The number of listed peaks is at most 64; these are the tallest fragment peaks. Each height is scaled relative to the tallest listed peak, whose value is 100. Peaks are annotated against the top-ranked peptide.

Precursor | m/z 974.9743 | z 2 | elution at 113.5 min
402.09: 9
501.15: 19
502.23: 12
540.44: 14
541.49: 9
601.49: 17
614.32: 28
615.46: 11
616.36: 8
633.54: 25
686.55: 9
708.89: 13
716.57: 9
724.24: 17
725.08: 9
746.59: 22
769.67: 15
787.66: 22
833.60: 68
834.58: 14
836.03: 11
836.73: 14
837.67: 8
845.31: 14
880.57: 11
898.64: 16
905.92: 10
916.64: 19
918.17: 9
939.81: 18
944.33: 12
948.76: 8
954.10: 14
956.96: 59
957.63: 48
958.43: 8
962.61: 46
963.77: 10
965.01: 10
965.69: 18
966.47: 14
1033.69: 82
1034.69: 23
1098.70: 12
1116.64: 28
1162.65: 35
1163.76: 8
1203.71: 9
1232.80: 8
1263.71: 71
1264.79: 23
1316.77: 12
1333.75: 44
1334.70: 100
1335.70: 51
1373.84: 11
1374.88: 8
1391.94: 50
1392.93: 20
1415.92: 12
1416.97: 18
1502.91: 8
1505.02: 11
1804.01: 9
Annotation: [(633.54, "y5+"), (746.59, "y6+"), (833.60, "y7+"), (962.61, "y8+"), (1033.69, "y9+"), (1162.65, "y10+"), (1263.71, "y11+"), (1391.94, "y12+"), (1505.02, "y13+"), (686.55, "b6+"), (916.64, "b8+"), (1116.64, "b10+"), (1203.71, "b11+"), (1316.77, "b12+"), (1373.84, "y12-H2O+"), (540.44, "b5-H2O+"), (769.67, "b7-H2O+"), (898.64, "b8-H2O+"), (1098.70, "b10-H2O+"), (787.66, "b7+ or y14-H2O++"), (834.58, "y7+ M+1"), (963.77, "y8+ M+1"), (1034.69, "y9+ M+1"), (1163.76, "y10+ M+1"), (1264.79, "y11+ M+1"), (1374.88, "y12-H2O+ M+1"), (1392.93, "y12+ M+1")]
Putative IDs:
#1 ELDSLQTEAESLD(cam)NTVK (70%)
#2 anything else (30%)

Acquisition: organism=Homo sapiens. Conditions of this sample: material: carotid atherosclerotic plaque tissue; clinical group: carotid atherosclerosis; method: SDS-PAGE in-gel tryptic digest, label-free LC-MS/MS; fraction: gel band 1. The proteins underwent trypsin digestion. Fragmentation was carried out by CID. Fragment m/z values are accurate only to about 0.5.